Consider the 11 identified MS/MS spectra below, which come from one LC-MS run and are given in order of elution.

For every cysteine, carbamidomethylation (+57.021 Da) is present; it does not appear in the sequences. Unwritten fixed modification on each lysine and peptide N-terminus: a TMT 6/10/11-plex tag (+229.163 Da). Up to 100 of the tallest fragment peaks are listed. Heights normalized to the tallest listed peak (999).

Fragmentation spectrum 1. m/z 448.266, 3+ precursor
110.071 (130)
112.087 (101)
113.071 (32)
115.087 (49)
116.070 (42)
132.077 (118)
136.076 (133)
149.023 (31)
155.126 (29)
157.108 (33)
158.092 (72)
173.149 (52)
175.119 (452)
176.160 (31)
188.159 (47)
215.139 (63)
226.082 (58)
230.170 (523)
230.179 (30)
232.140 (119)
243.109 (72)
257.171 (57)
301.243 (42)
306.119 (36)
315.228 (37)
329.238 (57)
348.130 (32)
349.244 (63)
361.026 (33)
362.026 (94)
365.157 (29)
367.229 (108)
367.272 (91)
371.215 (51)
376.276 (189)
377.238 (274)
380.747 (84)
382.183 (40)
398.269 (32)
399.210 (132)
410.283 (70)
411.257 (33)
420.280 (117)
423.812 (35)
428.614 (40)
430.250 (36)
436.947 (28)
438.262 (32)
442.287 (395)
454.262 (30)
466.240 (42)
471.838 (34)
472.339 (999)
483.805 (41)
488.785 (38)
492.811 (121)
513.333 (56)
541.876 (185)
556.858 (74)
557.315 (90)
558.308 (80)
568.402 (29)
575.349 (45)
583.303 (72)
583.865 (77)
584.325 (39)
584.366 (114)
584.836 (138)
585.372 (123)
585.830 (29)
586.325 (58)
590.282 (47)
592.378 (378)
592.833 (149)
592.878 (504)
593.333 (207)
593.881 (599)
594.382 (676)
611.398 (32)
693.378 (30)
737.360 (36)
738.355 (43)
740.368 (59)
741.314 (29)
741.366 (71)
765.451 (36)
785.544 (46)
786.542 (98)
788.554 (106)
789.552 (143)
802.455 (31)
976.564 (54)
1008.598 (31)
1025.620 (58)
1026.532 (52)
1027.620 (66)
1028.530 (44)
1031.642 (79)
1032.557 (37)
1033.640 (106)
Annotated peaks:
- 175.119: y1
- 380.747: y4^2+
- 976.564: y6
- 488.785: y6^2+
- 367.229: b1
- 454.262: b2
- 583.303: b3
- 584.836: b6^2+
- 157.108: y1-H2O
- 158.092: y1-NH3
- 110.071: immonium H
- 112.087: immonium R-NH3
- 230.170: intact tag
Possible peptides:
  HSELKDR: probable, 85%
Observed mass: 1341.776 Da
Residues whose order the peaks leave open: L4-D6

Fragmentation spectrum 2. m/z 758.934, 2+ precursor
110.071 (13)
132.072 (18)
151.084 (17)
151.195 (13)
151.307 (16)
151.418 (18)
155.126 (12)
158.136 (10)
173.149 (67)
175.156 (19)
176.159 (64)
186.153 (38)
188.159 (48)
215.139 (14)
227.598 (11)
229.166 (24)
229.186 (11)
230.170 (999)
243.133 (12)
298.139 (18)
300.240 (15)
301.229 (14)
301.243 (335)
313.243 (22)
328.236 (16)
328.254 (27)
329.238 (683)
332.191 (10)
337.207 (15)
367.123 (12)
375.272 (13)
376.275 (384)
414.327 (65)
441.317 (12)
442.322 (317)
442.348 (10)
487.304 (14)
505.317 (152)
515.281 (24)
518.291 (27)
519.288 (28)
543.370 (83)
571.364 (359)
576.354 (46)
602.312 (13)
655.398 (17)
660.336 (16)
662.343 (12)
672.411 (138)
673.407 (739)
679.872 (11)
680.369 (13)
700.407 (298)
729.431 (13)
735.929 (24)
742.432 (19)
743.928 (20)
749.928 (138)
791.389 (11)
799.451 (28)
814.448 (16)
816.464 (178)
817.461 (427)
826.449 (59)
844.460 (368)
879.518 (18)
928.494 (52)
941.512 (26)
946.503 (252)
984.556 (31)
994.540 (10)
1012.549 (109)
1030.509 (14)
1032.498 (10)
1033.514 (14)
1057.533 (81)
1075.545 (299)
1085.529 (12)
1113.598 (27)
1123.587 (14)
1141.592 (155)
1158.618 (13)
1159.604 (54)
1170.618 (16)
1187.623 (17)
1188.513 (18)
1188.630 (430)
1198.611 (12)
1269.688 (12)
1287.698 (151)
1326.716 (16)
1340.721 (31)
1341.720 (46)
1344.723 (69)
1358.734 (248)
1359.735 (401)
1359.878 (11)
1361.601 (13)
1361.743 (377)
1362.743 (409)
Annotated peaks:
- 376.275: y1
- 505.317: y2
- 576.354: y3
- 673.407: y4
- 817.461: y6
- 946.503: y7
- 1075.545: y8
- 1188.630: y9
- 329.238: b1
- 442.322: b2
- 571.364: b3
- 700.407: b4
- 844.460: b6
- 941.512: b7
- 1012.549: b8
- 1141.592: b9
- 487.304: y2-H2O
- 655.398: y4-H2O
- 742.432: y5-H2O
- 799.451: y6-H2O
- 928.494: y7-H2O
- 1057.533: y8-H2O
- 1170.618: y9-H2O
- 826.449: b6-H2O
- 994.540: b8-H2O
- 1123.587: b9-H2O
- 301.243: a1
- 414.327: a2
- 543.370: a3
- 672.411: a4
- 816.464: a6
- 984.556: a8
- 1113.598: a9
- 749.928: precursor-H2O^2+
- 215.139: internal IE-CO
- 243.133: internal IE
- 298.139: internal PAE
- 230.170: intact tag
Possible peptides:
  VIEEGSPAEK: secure, 99%
Observed mass: 1515.853 Da
Residues whose order the peaks leave open: G5-S6

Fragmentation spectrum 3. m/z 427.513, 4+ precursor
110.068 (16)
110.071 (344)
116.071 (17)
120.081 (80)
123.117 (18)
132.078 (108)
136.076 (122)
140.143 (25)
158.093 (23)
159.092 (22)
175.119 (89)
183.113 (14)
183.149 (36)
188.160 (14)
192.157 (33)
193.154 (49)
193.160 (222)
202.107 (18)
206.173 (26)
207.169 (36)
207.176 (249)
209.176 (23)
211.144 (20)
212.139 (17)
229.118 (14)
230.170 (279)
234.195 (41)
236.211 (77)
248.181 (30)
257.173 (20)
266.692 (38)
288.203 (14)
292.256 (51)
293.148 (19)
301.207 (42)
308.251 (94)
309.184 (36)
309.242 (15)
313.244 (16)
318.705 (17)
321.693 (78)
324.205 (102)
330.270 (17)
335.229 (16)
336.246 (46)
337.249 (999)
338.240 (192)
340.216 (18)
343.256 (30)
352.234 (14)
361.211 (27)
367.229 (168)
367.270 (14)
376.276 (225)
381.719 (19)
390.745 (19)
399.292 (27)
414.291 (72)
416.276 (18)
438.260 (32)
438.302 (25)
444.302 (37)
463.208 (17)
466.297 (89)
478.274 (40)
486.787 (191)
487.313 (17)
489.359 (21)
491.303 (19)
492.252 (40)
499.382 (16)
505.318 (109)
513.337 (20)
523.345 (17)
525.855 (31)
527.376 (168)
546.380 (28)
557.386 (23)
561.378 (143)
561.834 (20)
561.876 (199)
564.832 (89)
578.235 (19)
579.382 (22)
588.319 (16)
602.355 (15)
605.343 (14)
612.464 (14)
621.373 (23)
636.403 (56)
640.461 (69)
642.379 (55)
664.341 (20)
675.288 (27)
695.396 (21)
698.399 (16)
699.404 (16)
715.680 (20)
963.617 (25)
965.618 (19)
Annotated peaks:
- 376.276: y1
- 266.692: y2^2+
- 324.205: y3^2+
- 381.719: y4^2+
- 438.260: y5^2+
- 486.787: y6^2+
- 564.832: y8^2+
- 621.373: y9^2+
- 367.229: b1
- 466.297: b2
- 579.382: b3
- 636.403: b4
- 318.705: b4^2+
- 478.274: y6-NH3^2+
- 438.302: a2
- 110.071: immonium H
- 230.170: intact tag
Possible peptides:
  HVLGVPLDDRK: secure, 99%
Observed mass: 1706.023 Da
Residues whose order the peaks leave open: none

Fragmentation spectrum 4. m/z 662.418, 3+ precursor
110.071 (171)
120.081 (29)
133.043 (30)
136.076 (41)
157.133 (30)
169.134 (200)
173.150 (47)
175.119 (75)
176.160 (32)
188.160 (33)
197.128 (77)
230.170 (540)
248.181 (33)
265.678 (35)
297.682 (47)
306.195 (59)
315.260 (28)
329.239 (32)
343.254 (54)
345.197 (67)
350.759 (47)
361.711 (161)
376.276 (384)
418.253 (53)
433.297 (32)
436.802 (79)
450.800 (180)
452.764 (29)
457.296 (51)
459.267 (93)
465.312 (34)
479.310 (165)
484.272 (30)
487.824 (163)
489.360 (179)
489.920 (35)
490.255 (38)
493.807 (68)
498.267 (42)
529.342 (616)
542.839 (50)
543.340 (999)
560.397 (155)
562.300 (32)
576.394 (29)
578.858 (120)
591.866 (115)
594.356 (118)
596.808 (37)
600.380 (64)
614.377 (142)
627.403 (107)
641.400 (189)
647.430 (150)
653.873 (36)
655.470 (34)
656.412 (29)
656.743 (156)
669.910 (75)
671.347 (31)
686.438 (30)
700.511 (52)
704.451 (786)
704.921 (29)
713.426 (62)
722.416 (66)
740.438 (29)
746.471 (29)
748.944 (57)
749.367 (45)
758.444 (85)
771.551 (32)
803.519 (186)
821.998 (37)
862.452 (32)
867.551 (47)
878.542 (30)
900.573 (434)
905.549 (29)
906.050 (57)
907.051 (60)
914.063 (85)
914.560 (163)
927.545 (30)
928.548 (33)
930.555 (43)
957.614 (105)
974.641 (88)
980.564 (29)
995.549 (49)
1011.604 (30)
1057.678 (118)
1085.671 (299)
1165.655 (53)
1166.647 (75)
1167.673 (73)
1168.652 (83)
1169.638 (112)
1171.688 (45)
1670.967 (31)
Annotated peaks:
- 376.276: y1
- 489.360: y2
- 560.397: y3
- 647.430: y4
- 704.451: y5
- 803.519: y6
- 900.573: y7
- 821.998: y12^2+
- 343.254: b1
- 700.511: b2
- 350.759: b2^2+
- 771.551: b3
- 450.800: b4^2+
- 957.614: b5
- 479.310: b5^2+
- 1085.671: b6
- 543.340: b6^2+
- 591.866: b7^2+
- 641.400: b8^2+
- 669.910: b9^2+
- 713.426: b10^2+
- 748.944: b11^2+
- 686.438: y5-H2O
- 1011.604: y8-NH3
- 740.438: b11-NH3^2+
- 315.260: a1
- 1057.678: a6
- 656.412: precursor-H2O^3+
- 656.743: precursor-NH3^3+
- 169.134: internal PV-CO
- 197.128: internal PV
- 230.170: intact tag
Possible peptides:
  LKAEGQPVGSALK: secure, 99%
Observed mass: 1984.232 Da
Residues whose order the peaks leave open: none

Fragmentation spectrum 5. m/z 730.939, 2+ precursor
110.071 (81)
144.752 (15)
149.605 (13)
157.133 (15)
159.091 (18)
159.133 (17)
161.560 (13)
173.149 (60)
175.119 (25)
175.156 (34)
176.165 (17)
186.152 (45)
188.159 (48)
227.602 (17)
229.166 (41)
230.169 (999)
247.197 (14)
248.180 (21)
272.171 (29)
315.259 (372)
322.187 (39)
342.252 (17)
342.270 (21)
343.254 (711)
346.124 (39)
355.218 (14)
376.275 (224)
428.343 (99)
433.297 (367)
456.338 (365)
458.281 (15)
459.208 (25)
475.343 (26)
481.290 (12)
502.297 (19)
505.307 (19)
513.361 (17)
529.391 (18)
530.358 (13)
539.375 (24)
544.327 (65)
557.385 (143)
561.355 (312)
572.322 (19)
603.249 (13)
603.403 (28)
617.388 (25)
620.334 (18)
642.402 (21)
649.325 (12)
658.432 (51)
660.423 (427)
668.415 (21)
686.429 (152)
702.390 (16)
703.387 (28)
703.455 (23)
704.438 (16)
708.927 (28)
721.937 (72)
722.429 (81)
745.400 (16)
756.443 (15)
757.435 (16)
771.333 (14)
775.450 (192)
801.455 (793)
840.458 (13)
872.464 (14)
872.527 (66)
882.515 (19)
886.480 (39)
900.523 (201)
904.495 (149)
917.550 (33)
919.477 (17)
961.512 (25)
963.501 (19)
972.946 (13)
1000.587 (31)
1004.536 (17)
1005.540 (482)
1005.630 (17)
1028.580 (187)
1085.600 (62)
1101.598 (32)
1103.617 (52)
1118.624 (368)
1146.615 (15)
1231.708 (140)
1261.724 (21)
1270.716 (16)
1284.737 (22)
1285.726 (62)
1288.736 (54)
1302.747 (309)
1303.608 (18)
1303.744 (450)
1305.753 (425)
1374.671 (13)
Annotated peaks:
- 376.275: y1
- 433.297: y2
- 561.355: y3
- 660.423: y4
- 775.450: y5
- 904.495: y6
- 1005.540: y7
- 1118.624: y8
- 343.254: b1
- 456.338: b2
- 557.385: b3
- 686.429: b4
- 801.455: b5
- 900.523: b6
- 1028.580: b7
- 1085.600: b8
- 544.327: y3-NH3
- 757.435: y5-H2O
- 886.480: y6-H2O
- 1101.598: y8-NH3
- 539.375: b3-H2O
- 668.415: b4-H2O
- 882.515: b6-H2O
- 315.259: a1
- 428.343: a2
- 529.391: a3
- 658.432: a4
- 872.527: a6
- 1000.587: a7
- 721.937: precursor-H2O^2+
- 722.429: precursor-NH3^2+
- 346.124: internal TED
- 459.208: internal ITED
- 230.169: intact tag
Possible peptides:
  LITEDVQGK: secure, 99%
Observed mass: 1459.863 Da
Residues whose order the peaks leave open: none

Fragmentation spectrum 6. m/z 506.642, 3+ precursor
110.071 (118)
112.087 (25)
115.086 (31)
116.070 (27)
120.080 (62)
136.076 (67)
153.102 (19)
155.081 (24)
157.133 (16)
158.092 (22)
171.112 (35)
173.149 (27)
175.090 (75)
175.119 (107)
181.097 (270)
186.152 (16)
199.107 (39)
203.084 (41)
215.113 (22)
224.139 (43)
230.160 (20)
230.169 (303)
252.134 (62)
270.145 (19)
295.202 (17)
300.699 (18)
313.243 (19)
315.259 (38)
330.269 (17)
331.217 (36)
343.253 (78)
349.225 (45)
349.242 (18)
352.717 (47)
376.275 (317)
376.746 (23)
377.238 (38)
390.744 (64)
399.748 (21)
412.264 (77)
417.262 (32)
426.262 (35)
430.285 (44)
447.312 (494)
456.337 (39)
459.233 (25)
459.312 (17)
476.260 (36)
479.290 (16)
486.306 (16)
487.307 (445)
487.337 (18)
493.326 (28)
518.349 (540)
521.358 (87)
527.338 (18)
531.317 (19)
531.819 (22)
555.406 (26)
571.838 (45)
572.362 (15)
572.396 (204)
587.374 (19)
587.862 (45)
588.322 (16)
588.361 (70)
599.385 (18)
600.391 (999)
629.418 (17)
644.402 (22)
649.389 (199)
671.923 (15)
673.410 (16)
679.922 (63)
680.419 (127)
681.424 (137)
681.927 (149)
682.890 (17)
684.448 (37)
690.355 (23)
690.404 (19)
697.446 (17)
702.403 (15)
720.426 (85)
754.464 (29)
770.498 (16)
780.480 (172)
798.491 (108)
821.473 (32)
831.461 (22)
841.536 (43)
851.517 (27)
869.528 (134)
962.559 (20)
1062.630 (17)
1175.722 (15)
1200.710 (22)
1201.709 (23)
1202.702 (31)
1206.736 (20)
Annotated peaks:
- 376.275: y1
- 447.312: y2
- 518.349: y3
- 649.389: y4
- 720.426: y5
- 821.473: y6
- 331.217: b1
- 430.285: b2
- 487.307: b3
- 600.391: b4
- 697.446: b5
- 798.491: b6
- 869.528: b7
- 780.480: b6-H2O
- 851.517: b7-H2O
- 459.312: a3
- 572.396: a4
- 770.498: a6
- 841.536: a7
- 171.112: internal GL
- 175.090: internal AM-CO
- 181.097: internal PT-H2O
- 199.107: internal PT
- 203.084: internal AM
- 252.134: internal PTA-H2O
- 270.145: internal PTA
- 230.169: intact tag
Possible peptides:
  TVGLPTAMAAK: secure, 99%
Observed mass: 1516.904 Da
Residues whose order the peaks leave open: none
Probable second peptide in the scan: IIVEKPFGR, charge 3, m/z 506.32; its peaks: y1 175.119, b2 456.337, y4 476.260, b3 555.406, b4 684.448, y6 962.559

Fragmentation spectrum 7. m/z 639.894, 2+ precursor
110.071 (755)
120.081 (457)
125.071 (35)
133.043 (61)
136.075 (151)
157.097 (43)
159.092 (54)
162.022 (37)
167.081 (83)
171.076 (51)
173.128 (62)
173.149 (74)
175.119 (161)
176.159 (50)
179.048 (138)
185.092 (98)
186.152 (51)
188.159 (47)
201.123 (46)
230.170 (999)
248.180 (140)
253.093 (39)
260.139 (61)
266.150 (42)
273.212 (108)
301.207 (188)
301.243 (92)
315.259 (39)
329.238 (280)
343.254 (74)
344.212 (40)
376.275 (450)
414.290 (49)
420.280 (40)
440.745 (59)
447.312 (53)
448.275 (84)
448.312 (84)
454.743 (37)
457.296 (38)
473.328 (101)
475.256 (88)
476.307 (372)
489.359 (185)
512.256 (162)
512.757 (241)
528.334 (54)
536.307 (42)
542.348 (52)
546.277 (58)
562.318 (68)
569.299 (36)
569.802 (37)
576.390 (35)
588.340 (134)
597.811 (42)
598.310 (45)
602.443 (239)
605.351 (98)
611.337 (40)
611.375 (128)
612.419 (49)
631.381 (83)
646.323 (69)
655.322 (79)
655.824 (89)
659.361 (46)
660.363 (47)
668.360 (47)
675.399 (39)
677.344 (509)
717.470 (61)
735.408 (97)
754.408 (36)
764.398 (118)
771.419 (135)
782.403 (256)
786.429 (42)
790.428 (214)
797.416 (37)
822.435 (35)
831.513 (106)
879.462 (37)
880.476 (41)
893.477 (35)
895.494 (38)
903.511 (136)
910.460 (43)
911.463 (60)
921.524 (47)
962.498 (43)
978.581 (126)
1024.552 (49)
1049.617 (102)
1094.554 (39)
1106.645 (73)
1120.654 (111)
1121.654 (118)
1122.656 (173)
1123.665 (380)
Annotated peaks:
- 376.275: y1
- 489.359: y2
- 602.443: y3
- 717.470: y4
- 831.513: y5
- 978.581: y6
- 301.207: b1
- 448.275: b2
- 562.318: b3
- 677.344: b4
- 790.428: b5
- 903.511: b6
- 273.212: a1
- 420.280: a2
- 631.381: precursor-NH3^2+
- 120.081: immonium F
- 230.170: intact tag
Possible peptides:
  AFNDLLK: secure, 99%
Observed mass: 1277.773 Da
Residues whose order the peaks leave open: none
Probable second peptide in the scan: IAQNDHDLGDTSTVADPSVINHLFSHR, charge 5, m/z 638.52; its peaks: y1 175.119, b2 414.290, b3 542.348, y4 546.277, y5 659.361, b5 771.419, y7 910.460

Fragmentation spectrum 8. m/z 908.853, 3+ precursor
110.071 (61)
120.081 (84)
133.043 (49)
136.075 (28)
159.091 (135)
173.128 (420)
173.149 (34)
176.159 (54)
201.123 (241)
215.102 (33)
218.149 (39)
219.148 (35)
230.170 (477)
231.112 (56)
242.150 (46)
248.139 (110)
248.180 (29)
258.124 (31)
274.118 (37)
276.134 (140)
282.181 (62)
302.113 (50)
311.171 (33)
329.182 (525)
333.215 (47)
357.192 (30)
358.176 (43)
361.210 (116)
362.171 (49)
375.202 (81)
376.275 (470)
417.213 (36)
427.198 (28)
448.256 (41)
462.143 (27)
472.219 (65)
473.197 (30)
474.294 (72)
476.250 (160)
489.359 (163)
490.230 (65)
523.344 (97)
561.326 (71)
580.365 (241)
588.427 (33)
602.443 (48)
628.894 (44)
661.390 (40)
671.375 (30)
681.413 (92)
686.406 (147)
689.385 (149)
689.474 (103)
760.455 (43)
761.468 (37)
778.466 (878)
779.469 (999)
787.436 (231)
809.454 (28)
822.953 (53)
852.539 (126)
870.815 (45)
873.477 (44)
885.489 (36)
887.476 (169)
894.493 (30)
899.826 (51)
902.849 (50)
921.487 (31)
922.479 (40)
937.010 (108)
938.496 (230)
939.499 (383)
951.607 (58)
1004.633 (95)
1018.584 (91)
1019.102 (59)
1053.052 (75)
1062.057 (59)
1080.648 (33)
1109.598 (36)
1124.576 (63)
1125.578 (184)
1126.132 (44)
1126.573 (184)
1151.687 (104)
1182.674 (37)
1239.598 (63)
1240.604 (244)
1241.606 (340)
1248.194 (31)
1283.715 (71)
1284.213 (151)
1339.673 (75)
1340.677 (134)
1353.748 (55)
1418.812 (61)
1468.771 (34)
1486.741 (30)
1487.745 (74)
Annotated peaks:
- 376.275: y1
- 489.359: y2
- 602.443: y3
- 689.474: y4
- 852.539: y5
- 951.607: y6
- 1080.648: y7
- 1151.687: y8
- 1353.748: y10
- 1468.771: y11
- 1018.584: y14^2+
- 1126.132: y16^2+
- 1182.674: y17^2+
- 361.210: b1
- 474.294: b2
- 561.326: b3
- 689.385: b4
- 628.894: b7^2+
- 686.406: b8^2+
- 787.436: b10^2+
- 822.953: b11^2+
- 887.476: b12^2+
- 937.010: b13^2+
- 1062.057: b15^2+
- 671.375: b4-H2O
- 1053.052: b15-H2O^2+
- 1109.598: b16-H2O^2+
- 333.215: a1
- 661.390: a4
- 902.849: precursor-H2O^3+
- 311.171: internal LSQ-H2O
- 329.182: internal LSQ
- 885.489: internal PLKDSD
- 136.075: immonium Y
- 230.170: intact tag
Possible peptides:
  MLSQPLKDSDAEVYSIIK: secure, 99%
Observed mass: 2723.537 Da
Residues whose order the peaks leave open: P5-K7, S9-D10

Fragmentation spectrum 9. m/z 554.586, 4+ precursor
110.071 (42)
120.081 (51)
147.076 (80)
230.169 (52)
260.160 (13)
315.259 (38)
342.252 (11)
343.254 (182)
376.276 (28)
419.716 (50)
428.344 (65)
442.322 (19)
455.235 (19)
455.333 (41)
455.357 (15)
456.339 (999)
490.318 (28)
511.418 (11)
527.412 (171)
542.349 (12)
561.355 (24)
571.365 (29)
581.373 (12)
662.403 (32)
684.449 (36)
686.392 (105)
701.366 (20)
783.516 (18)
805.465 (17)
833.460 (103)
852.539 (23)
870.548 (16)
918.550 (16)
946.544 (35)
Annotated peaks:
- 376.276: y1
- 581.373: y5^2+
- 343.254: b1
- 542.349: b3
- 315.259: a1
- 110.071: immonium H
- 120.081: immonium F
- 230.169: intact tag
Possible peptides:
  LAQFVEHWKELK: probable, 90%
Observed mass: 2214.315 Da
Residues whose order the peaks leave open: A2-Q3, F4-H7, W8-L11

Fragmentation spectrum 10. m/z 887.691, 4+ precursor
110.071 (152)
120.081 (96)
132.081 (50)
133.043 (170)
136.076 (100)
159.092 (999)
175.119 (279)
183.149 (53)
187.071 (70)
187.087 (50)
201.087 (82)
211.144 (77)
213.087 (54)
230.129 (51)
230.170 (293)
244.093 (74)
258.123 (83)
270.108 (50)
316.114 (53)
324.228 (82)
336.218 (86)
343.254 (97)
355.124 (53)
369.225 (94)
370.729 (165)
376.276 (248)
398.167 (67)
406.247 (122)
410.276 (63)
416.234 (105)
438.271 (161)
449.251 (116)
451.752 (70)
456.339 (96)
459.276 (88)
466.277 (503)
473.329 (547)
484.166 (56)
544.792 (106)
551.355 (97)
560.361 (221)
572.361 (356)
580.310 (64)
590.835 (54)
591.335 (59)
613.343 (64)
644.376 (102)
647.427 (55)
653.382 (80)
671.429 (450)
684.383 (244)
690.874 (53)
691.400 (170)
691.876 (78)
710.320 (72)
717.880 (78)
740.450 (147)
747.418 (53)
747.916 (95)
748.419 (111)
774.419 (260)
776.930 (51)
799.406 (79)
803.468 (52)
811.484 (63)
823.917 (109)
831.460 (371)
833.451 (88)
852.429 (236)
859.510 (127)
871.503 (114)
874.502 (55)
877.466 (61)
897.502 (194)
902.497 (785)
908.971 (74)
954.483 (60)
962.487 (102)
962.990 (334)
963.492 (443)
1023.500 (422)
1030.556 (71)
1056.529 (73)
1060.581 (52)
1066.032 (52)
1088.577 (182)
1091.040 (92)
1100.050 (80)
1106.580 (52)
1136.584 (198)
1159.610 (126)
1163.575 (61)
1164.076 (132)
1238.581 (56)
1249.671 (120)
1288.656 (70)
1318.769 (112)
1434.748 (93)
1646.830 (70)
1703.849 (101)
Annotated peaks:
- 175.119: y1
- 369.225: y3
- 466.277: y4
- 613.343: y5
- 684.383: y6
- 799.406: y7
- 1023.500: y9
- 1136.584: y10
- 1249.671: y11
- 1434.748: y13
- 717.880: y13^2+
- 1646.830: y15
- 823.917: y15^2+
- 1703.849: y16
- 852.429: y16^2+
- 908.971: y17^2+
- 1066.032: y21^2+
- 459.276: b3
- 572.361: b4
- 671.429: b5
- 831.460: b6
- 902.497: b7
- 1088.577: b8
- 1159.610: b9
- 1288.656: b10
- 449.251: y4-NH3
- 803.468: a6
- 874.502: a7
- 1060.581: a8
- 187.071: internal EG
- 201.087: internal AE
- 213.087: internal PD
- 230.129: internal AW-CO
- 244.093: internal GAD
- 258.123: internal AW
- 270.108: internal GPD
- 316.114: internal EEG
- 398.167: internal PDGQ
- 110.071: immonium H
- 120.081: immonium F
- 133.043: immonium C(cam)
- 159.092: immonium W
- 230.170: intact tag
Possible peptides:
  GATLVCAWAEEGADALGPDGQLLHSDAFPPPR: secure, 99%
Observed mass: 3546.735 Da
Residues whose order the peaks leave open: G1-T3, G12-A15, P18-D19, G20-Q21, H24-S25

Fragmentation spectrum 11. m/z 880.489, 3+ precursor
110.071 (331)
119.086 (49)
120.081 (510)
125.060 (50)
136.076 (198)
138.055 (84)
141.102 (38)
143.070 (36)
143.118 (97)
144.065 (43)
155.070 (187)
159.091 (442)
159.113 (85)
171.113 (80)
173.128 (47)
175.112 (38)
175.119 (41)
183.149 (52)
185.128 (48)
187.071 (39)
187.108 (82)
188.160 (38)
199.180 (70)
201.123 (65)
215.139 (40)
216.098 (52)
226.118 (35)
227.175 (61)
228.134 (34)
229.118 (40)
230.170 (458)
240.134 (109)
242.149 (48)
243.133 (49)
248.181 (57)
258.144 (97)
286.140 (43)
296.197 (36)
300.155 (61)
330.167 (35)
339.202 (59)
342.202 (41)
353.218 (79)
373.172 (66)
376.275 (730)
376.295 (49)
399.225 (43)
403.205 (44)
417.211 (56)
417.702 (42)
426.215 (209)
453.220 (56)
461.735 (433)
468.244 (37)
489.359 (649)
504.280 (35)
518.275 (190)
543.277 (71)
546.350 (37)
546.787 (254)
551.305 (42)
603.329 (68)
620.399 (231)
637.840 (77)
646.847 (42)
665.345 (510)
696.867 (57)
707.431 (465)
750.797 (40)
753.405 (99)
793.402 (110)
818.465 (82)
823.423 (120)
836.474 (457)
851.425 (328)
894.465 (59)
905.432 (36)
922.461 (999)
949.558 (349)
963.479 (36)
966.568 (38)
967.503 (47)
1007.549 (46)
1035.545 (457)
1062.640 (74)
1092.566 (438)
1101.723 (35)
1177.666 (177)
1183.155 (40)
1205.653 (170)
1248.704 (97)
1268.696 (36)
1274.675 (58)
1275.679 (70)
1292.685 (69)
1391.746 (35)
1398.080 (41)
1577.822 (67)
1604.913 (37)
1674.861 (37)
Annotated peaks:
- 376.275: y1
- 489.359: y2
- 620.399: y3
- 707.431: y4
- 836.474: y5
- 949.558: y6
- 1062.640: y7
- 1177.666: y8
- 1248.704: y9
- 1604.913: y13
- 551.305: b3
- 665.345: b4
- 851.425: b5
- 922.461: b6
- 1035.545: b7
- 1092.566: b8
- 1205.653: b9
- 1292.685: b10
- 1391.746: b11
- 1577.822: b13
- 818.465: y5-H2O
- 905.432: b6-NH3
- 1274.675: b10-H2O
- 894.465: a6
- 1007.549: a7
- 143.118: internal IG-CO
- 159.113: internal SV-CO
- 171.113: internal IG
- 173.128: internal LS-CO
- 185.128: internal AI
- 187.071: internal AD
- 187.108: internal SV
- 199.180: internal LI-CO
- 201.123: internal LS
- 215.139: internal IE-CO
- 216.098: internal TN
- 227.175: internal LI
- 229.118: internal DL
- 240.134: internal GLS-H2O
- 242.149: internal AIG
- 243.133: internal IE
- 258.144: internal GLS
- 286.140: internal VAD
- 300.155: internal ADL
- 330.167: internal IES
- 342.202: internal DLI
- 373.172: internal SVAD
- 399.225: internal VADL
- 136.076: immonium Y
- 159.091: immonium W
- 230.170: intact tag
- 1275.679: b10-H2O iso1
Possible peptides:
  GYTNWAIGLSVADLIESMLK: secure, 99%
Observed mass: 2638.445 Da
Residues whose order the peaks leave open: G1-T3

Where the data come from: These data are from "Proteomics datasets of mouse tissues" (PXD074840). The sample was prepared from Mus musculus. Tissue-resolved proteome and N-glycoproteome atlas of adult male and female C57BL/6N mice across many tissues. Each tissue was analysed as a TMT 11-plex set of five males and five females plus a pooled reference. Conditions of this sample: strain: C57BL/6N; sex: male and female mixed in TMT set. Digestion was done with trypsin. MS/MS on Orbitrap Exploris 240, fragmentation by HCD.